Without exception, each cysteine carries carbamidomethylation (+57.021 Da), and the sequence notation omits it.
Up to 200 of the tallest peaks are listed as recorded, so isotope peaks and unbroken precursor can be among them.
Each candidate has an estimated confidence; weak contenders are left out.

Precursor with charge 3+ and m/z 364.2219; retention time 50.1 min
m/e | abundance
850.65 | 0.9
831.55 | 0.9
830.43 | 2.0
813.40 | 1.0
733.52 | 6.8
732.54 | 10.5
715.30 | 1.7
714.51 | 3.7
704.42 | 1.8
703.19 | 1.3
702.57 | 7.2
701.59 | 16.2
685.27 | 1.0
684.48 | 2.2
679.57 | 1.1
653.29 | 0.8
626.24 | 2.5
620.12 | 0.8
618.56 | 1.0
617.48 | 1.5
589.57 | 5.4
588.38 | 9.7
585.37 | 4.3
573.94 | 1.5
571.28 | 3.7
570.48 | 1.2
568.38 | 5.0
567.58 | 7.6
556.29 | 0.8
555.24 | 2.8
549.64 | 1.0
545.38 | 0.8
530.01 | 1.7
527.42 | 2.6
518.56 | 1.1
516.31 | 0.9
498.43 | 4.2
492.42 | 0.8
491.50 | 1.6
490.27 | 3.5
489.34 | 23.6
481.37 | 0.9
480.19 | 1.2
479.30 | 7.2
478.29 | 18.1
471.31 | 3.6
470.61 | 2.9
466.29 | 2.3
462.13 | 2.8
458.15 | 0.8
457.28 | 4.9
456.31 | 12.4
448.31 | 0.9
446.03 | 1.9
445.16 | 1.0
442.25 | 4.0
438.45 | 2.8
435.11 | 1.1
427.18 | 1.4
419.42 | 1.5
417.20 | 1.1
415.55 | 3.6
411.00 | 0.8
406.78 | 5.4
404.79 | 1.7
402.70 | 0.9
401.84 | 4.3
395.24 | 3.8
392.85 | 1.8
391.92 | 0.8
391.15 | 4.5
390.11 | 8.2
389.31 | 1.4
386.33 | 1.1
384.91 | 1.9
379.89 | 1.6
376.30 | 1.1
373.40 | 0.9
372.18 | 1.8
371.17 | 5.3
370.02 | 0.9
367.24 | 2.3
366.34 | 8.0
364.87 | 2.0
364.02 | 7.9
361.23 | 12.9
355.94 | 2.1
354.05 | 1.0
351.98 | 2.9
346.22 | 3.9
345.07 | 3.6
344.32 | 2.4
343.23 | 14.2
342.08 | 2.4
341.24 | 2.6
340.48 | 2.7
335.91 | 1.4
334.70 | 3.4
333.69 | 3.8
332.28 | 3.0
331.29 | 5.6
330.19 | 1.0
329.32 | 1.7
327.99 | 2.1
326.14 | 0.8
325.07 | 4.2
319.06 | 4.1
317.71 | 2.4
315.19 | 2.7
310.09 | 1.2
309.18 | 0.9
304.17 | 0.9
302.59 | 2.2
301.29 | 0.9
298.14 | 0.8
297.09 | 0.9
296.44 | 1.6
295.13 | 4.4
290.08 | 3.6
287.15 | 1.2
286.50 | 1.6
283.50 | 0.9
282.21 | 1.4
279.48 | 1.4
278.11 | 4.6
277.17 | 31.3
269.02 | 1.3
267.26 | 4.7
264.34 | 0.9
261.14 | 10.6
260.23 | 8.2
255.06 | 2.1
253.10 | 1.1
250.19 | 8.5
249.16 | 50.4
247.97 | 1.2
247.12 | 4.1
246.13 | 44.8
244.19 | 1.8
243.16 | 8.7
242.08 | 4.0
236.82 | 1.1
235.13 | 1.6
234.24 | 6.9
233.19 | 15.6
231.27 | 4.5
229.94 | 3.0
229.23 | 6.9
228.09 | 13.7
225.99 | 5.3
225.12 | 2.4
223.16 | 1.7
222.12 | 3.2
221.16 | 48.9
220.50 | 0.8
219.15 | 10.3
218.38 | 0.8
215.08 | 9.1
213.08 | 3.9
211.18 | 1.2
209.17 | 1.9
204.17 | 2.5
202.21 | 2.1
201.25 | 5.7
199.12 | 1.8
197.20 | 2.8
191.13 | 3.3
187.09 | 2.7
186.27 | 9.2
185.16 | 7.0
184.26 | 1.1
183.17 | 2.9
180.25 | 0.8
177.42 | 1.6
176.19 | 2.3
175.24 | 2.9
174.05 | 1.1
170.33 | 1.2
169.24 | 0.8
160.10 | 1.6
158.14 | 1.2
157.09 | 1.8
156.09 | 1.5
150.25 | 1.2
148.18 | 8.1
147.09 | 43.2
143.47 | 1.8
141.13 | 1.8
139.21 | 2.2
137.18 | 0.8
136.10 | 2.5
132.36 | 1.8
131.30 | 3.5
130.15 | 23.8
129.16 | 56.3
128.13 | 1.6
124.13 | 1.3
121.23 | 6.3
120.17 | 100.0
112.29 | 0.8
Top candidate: LFELVKDVK (confident)
Mods: none
Monoisotopic mass: 1089.6434 Da
Precursor error: +0.4 ppm
Backbone bonds with an ion: 6 of 8
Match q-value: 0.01
Observed mass: 1089.644 Da
Marked peaks: 147.09 (y1 +K) | 246.13 (y2 +V) | 361.23 (y3 +D) | 588.38 (y5 +VK) | 701.59 (y6 +L) | 830.43 (y7 +E) | 261.14 (b2 +LF) | 390.11 (b3 +E) | 129.16 (y1-H2O) | 228.09 (y2-H2O) | 343.23 (y3-H2O) | 233.19 (a2) | 243.16 (b2-H2O or b4-H2O^2) | 489.34 (y4 or y8^2) | 120.17 (immonium F) | 702.57 (y6 M+1) | 831.55 (y7 M+1)

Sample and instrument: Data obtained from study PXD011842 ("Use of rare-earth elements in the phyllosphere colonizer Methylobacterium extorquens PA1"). Sampled organism(s): Methylorubrum extorquens PA1. Conditions of this sample: strain: PA1; material: bacterial cells. The protein sample was treated with trypsin for digestion. Acquired on Orbitrap Fusion with HCD. Fragments were measured at unit resolution, so match them within 0.5 m/z.